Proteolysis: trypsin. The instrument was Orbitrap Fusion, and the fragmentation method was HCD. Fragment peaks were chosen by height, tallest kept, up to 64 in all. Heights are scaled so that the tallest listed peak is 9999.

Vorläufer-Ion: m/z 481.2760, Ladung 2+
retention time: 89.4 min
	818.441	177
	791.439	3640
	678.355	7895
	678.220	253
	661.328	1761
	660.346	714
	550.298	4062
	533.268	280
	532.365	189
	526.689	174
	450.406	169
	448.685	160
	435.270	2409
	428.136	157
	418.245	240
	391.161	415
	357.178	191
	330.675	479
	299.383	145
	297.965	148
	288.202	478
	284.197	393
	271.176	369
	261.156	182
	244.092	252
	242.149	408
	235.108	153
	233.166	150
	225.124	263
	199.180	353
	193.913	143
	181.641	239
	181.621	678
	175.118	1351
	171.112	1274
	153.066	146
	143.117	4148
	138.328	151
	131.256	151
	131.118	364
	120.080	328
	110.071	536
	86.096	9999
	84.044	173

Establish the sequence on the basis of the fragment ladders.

The neutral mass calculated from the precursor m/z 481.2760 and charge 2+ is 960.537 Da.

Reading the y ions from the C-terminus, with water plus a proton (19.018) as the start:
y1 175.118: +156.100 = R
y2 288.202: +113.084 = L/I
y3 435.270: +147.068 = F
y4 550.298: +115.028 = D
y5 678.355: +128.057 = Q
y6 791.439: +113.084 = L/I
What is left from the last y ion to MH+: 170.11 = perhaps A + V, or G + L/I (order unknown)

b ions read from the N-terminal end; the starting point is a proton (1.007):
b2 171.112: +170.105 = perhaps A + V, or G + L/I (order unknown)
b3 284.197: +113.085 = L/I

So far the sequence reads <170.105>LQDFLR, with masses in place of the unread parts. L = Leu or Ile.

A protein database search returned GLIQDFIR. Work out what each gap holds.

The gap of 170.105 is GL, calculated 170.106.
Its calculated mass is 960.539 Da, and the precursor gives 960.537.

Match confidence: 99%
Peaks accounted for: immonium Q-NH3 = 84.044 | immonium L/I = 86.096 | immonium F = 120.080 | a2 = 143.117 | b2 = 171.112 | y1 = 175.118 | internal IQ = 242.149 | internal QD = 244.092 | y2-NH3 = 271.176 | b3 = 284.197 | y2 = 288.202 | y5-H2O++ = 330.675 | internal IQD = 357.178 | internal QDF = 391.161 | y3-NH3 = 418.245 | y3 = 435.270 | y4-NH3 = 533.268 | y4 = 550.298 | y5-H2O = 660.346 | y5-NH3 = 661.328 | y5 = 678.355 | y6 = 791.439